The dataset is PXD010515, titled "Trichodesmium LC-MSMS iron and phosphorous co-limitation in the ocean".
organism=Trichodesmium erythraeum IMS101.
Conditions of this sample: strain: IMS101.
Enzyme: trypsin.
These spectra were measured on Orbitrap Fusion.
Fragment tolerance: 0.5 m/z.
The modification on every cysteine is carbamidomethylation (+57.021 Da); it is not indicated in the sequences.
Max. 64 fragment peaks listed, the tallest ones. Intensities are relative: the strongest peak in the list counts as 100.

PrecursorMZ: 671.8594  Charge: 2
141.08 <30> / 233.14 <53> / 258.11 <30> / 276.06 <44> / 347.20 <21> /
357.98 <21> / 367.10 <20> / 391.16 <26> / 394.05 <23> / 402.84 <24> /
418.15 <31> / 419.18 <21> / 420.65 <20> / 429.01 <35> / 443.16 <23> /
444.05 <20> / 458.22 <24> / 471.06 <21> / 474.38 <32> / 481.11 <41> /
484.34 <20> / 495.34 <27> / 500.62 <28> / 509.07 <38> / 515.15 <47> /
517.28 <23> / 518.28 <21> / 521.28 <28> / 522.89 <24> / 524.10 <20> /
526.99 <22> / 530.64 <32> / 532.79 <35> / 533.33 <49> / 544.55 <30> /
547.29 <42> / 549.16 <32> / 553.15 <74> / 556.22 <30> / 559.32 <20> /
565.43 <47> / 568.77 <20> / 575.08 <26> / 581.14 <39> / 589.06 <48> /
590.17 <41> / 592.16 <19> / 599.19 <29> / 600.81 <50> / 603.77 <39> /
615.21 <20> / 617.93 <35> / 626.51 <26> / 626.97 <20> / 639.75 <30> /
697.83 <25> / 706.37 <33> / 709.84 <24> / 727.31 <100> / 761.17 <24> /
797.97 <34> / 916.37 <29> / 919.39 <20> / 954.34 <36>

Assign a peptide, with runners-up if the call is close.
IFQNIHSNLEK, 99%

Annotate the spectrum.
233.14 [a2], 276.06 [y2], 420.65 [y7^2 or b7^2], 590.17 [y5], 599.19 [b5-17], 615.21 [y10^2], 727.31 [y6], 954.34 [y8]

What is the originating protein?
Uncharacterized protein (Tery_3870, Q10XW5), residues 66 to 76.

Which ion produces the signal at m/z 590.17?
The peak at m/z 590.17 belongs to y5, i.e. the last 5 residues (SNLEK), charge 1+.

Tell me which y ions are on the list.
y2, y5, y6, y8 and y10.